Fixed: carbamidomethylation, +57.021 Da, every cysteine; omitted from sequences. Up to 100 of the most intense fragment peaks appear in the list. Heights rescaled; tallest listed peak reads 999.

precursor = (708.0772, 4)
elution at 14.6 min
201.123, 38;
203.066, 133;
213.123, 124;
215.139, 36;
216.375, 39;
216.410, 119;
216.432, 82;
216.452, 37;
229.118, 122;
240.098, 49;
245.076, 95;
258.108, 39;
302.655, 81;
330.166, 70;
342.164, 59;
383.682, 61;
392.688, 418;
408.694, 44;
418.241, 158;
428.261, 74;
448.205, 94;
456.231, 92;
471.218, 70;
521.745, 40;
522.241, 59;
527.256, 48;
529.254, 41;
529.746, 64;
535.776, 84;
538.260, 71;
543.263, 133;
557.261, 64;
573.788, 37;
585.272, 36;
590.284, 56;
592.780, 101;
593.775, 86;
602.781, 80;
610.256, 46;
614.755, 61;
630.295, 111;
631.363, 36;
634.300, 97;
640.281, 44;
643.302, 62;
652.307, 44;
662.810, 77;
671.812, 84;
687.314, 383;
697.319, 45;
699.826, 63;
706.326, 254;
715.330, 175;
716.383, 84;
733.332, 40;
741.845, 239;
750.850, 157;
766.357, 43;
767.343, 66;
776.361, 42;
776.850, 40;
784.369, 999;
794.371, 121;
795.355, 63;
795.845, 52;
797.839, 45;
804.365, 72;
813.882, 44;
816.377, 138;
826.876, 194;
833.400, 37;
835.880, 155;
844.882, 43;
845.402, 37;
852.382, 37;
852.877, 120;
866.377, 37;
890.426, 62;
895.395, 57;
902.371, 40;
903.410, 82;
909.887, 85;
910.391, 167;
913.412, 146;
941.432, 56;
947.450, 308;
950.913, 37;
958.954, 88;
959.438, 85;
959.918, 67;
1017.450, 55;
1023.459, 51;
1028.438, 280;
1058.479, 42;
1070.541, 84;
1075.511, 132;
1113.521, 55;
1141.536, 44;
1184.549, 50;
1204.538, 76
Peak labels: 456.231 (y4) | 543.263 (y5) | 630.295 (y6) | 687.314 (y7) | 784.369 (y8) | 392.688 (y8 2+) | 913.412 (y9) | 1028.438 (y10) | 201.123 (b2) | 804.365 (b7) | 941.432 (b8) | 471.218 (b8 2+) | 521.745 (b9 2+) | 1113.521 (b10) | 557.261 (b10 2+) | 1184.549 (b11) | 592.780 (b11 2+) | 643.302 (b12 2+) | 671.812 (b13 2+) | 715.330 (b14 2+) | 750.850 (b15 2+) | 794.371 (b16 2+) | 844.882 (b17 2+) | 958.954 (b19 2+) | 1023.459 (b20 2+) | 766.357 (y8-H2O) | 767.343 (y8-NH3) | 383.682 (y8-H2O 2+) | 895.395 (y9-H2O) | 634.300 (b12-H2O 2+) | 662.810 (b13-H2O 2+) | 706.326 (b14-H2O 2+) | 741.845 (b15-H2O 2+) | 835.880 (b17-H2O 2+) | 215.139 (internal-TL) | 229.118 (internal-LD) | 245.076 (internal-DE) | 330.166 (internal-TLD)
Putative peptide: SLSHNHQHTAATGSASTLDEPGSSSGHR
ID confidence: very high
PTMs: none | Chemical formula: C113H177N41O45 | Calculated monoisotopic mass: 2828.2822 Da | Explained intensity: 54% | Bond coverage: 19 of 27 | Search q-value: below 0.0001 | From protein: E3 ubiquitin-protein ligase ZNRF1 (A0A068Y6H8) | Residues: 42-69 | Order not shown by the fragments: S1-L2, S3-Q7, S25-R28

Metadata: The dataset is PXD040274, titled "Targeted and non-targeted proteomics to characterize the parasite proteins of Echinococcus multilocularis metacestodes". Taxon: Echinococcus multilocularis. The digest was prepared with trypsin. Spectra were acquired by HCD fragmentation.